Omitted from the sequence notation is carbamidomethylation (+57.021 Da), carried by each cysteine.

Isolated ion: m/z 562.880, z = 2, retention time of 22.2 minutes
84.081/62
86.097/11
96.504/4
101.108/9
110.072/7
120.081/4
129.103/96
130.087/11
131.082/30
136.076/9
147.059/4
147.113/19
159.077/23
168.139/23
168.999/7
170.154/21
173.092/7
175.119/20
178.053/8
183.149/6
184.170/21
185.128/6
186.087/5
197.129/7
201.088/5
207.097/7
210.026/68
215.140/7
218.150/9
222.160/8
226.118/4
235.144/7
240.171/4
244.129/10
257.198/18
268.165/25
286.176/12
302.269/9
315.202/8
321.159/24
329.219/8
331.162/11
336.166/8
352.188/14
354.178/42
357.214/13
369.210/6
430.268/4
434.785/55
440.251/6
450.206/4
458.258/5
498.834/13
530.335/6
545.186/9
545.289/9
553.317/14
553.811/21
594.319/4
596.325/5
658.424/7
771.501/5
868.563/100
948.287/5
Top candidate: KKPLKEILR
Estimated probability: 0.99
Alternatives: none
Modifications: none | Elemental formula: C52H97N15O12 | Monoisotopic mass: 1123.7441 Da | Explained intensity: 30% | Backbone bonds with an ion: 6 of 8 | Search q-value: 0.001 | Taxon: Ectocarpus siliculosus | Residues whose order the peaks leave open: E6-L8
Marked peaks:
| m/z | ion |
|---|---|
| 84.081 | imm K-NH3 |
| 86.097 | imm L/I |
| 101.108 | a1 |
| 175.119 | y1 |
| 240.171 | b2-NH3 |
| 257.198 | b2 |
| 434.785 | y7 2+ |
| 498.834 | y8 2+ |
| 530.335 | y4 |
| 658.424 | y5 |
| 771.501 | y6 |
| 868.563 | y7 |

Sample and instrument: The sample is from Ectocarpus siliculosus. Recorded for this sample: strain: Ec32; material: histones from isolated nuclei; extract: acid-extracted histones, SDS-PAGE gel band, protease digest. Digested with trypsin. Fragment spectra were generated by HCD and measured on Q Exactive HF-X.